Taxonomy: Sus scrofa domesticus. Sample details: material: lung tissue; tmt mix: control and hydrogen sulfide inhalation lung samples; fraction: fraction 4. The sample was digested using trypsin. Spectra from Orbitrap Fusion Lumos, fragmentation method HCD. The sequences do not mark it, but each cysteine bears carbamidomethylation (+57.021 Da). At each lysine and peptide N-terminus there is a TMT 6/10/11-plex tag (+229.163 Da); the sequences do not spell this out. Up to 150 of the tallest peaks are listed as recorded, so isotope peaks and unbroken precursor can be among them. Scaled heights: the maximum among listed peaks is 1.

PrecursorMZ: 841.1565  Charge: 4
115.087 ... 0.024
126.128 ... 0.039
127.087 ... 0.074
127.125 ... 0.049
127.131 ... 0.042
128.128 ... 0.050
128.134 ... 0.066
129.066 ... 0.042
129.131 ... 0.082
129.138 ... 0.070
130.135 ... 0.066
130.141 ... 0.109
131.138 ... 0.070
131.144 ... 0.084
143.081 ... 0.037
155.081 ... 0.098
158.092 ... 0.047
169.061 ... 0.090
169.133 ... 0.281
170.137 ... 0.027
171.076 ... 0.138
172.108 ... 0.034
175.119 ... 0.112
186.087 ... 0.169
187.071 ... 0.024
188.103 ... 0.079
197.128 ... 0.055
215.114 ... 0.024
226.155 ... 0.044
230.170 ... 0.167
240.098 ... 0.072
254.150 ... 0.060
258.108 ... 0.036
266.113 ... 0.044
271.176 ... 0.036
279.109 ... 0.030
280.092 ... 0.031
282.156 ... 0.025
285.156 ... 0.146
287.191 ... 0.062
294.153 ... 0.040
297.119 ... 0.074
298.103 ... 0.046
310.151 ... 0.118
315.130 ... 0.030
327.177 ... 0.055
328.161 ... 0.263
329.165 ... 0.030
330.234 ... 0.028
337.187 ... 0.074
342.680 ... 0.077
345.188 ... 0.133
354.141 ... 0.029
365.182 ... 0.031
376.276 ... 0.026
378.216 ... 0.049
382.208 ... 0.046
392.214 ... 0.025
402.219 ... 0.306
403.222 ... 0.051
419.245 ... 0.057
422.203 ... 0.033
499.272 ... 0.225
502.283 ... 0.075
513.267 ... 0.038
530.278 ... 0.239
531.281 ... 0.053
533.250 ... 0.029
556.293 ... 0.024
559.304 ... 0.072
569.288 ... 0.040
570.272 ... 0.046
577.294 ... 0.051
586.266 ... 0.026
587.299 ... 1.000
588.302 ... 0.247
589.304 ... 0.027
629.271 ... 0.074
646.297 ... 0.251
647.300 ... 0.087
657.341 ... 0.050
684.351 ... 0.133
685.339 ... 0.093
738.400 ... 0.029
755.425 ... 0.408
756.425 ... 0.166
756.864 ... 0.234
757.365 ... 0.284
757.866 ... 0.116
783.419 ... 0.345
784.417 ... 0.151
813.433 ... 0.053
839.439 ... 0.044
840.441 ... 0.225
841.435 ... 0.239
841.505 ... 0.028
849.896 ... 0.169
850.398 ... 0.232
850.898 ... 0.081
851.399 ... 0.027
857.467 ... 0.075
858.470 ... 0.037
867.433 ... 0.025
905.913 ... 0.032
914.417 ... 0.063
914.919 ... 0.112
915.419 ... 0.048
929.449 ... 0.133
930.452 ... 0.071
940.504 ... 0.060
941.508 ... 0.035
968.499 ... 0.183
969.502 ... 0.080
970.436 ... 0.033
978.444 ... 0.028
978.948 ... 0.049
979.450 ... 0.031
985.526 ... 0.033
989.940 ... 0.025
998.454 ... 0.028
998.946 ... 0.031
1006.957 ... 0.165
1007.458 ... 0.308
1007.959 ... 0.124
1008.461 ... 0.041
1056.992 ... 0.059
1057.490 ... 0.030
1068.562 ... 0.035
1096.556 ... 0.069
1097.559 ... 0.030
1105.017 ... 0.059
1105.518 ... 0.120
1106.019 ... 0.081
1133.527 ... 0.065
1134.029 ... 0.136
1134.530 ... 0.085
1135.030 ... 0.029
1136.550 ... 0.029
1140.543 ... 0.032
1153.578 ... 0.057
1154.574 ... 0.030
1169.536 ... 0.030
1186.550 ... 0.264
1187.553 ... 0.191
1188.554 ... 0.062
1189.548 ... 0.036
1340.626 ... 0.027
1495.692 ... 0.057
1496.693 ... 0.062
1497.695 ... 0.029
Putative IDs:
* GDQGPVGQQGPVGQEGEP(ox)GRP(ox)GSP(ox)GLP(ox)GMP(ox)GR (70%)
Precursor neutral mass: 3360.597 Da
Explained peaks: 175.119 [y1 +R], 345.188 [y3 +P(ox)G], 533.250 [y5 +GM], 646.297 [y6 +P(ox)], 929.449 [y9 +P(ox)GL], 1186.550 [y12 +P(ox)GS], 756.864 [y15(2+) +P(ox)GR], 849.896 [y17(2+) +GE], 914.417 [y18(2+) +E], 978.444 [y19(2+) +Q], 1006.957 [y20(2+) +G], 1105.017 [y22(2+) +PV], 1133.527 [y23(2+) +G], 287.191 [b1 +G], 402.219 [b2 +D], 530.278 [b3 +Q], 587.299 [b4 +G], 684.351 [b5 +P], 783.419 [b6 +V], 968.499 [b8 +GQ], 1096.556 [b9 +Q], 1153.578 [b10 +G], 158.092 [y1-NH3], 215.114 [y2-NH3], 327.177 [y3-H2O], 328.161 [y3-NH3], 629.271 [y6-NH3], 1495.692 [y15-NH3], 905.913 [y18-NH3(2+)], 569.288 [b4-H2O], 570.272 [b4-NH3], 1136.550 [b10-NH3], 502.283 [a3], 559.304 [a4], 755.425 [a6], 940.504 [a8], 1068.562 [a9], 127.087 [internal-GP-CO], 143.081 [internal-P(ox)G-CO], 155.081 [internal-GP], 169.061 [internal-EG-H2O], 169.133 [internal-PV-CO], 171.076 [internal-P(ox)G], 186.087 [internal-QG], 187.071 [internal-EG], 197.128 [internal-PV], 240.098 [internal-QE-H2O], 254.150 [internal-GPV], 258.108 [internal-QE], 285.156 [internal-VGQ], 297.119 [internal-GQE-H2O], 315.130 [internal-GQE], 382.208 [internal-QGPV], 230.170 [intact tag], 126.128 [tag reporter], 127.125 [tag reporter], 127.131 [tag reporter], 128.128 [tag reporter], 128.134 [tag reporter], 129.131 [tag reporter], 129.138 [tag reporter], 130.135 [tag reporter], 130.141 [tag reporter], 131.138 [tag reporter], 131.144 [tag reporter], 170.137 [internal-PV-CO iso1], 329.165 [y3-NH3 iso1], 403.222 [b2 iso1], 531.281 [b3 iso1], 588.302 [b4 iso1], 589.304 [b4 iso2], 647.300 [y6 iso1], 756.425 [a6 iso1], 757.365 [y15(2+) iso1], 757.866 [y15(2+) iso2], 784.417 [b6 iso1], 850.398 [y17(2+) iso1], 850.898 [y17(2+) iso2], 851.399 [y17(2+) iso3], 914.919 [y18(2+) iso1], 915.419 [y18(2+) iso2], 930.452 [y9 iso1], 941.508 [a8 iso1], 969.502 [b8 iso1], 978.948 [y19(2+) iso1], 979.450 [y19(2+) iso2], 1007.458 [y20(2+) iso1], 1007.959 [y20(2+) iso2], 1008.461 [y20(2+) iso3], 1097.559 [b9 iso1], 1105.518 [y22(2+) iso1], 1106.019 [y22(2+) iso2], 1134.029 [y23(2+) iso1], 1134.530 [y23(2+) iso2], 1135.030 [y23(2+) iso3], 1154.574 [b10 iso1], 1187.553 [y12 iso1], 1188.554 [y12 iso2], 1189.548 [y12 iso3], 1496.693 [y15-NH3 iso1], 1497.695 [y15-NH3 iso2]